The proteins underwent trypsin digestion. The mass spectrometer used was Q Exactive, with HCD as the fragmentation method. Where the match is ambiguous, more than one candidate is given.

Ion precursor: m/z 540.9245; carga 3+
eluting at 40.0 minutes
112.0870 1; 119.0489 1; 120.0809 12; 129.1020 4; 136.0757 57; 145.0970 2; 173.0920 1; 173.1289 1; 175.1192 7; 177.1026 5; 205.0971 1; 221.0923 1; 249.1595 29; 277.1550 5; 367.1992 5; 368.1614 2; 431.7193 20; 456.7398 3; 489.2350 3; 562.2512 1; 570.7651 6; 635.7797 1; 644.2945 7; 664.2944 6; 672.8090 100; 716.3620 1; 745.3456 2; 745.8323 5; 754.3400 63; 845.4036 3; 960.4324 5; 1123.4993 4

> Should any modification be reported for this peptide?
Yes, carbamidomethylation on C8 and a diglycine remnant of ubiquitin on K9.

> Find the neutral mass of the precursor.
It is 1619.752 Da, since (m/z − 1.00728) × 3 gives that value.

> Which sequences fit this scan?
IYGFYDEC[Carbamidomethyl]K[GG]RR, probability 99%

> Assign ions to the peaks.
y1+ at 175.12 | y4++ at 367.20 | y5++ at 431.72 | y6++ at 489.24 | y7++ at 570.77 | y8++ at 644.29 | y9++ at 672.81 | y10++ at 754.34 | b2+ at 277.16 | y4-NH3+ at 716.36 | y5-NH3+ at 845.40 | y6-NH3+ at 960.43 | y7-NH3+ at 1123.50 | y7-NH3++ at 562.25 | y8-NH3++ at 635.78 | y9-NH3++ at 664.29 | y10-H2O++ at 745.35 | y10-NH3++ at 745.83 | a2+ at 249.16 | int GF-CO at 177.10 | int GF at 205.10 | int YG at 221.09 | int YGF at 368.16 | imm. R-NH3 at 112.09 | imm. F at 120.08 | imm. Y at 136.08

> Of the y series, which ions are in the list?
y1, y4, y5, y6, y7, y8, y9 and y10.